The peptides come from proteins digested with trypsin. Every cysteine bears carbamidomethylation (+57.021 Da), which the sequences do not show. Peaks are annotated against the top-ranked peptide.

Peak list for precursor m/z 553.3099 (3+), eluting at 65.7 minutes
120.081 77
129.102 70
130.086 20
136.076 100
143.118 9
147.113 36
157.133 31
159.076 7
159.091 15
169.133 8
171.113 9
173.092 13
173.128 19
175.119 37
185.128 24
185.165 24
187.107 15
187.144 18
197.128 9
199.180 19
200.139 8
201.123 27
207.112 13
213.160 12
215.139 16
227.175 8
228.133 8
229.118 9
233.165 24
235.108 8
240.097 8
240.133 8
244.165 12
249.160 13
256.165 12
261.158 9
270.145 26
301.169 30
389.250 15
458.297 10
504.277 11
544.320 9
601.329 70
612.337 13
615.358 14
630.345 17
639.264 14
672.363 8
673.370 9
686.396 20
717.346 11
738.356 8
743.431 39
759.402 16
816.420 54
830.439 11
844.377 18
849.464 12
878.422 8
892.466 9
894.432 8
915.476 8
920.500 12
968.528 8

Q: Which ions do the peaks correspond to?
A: 175.119 y1, 389.250 y3, 504.277 y4, 601.329 y5, 301.169 y5²⁺, 672.363 y6, 759.402 y7, 816.420 y8, 630.345 b6, 743.431 b7, 612.337 b6-H2O

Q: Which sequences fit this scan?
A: KVSDVTLVGSAPDITR
Confidence: 99%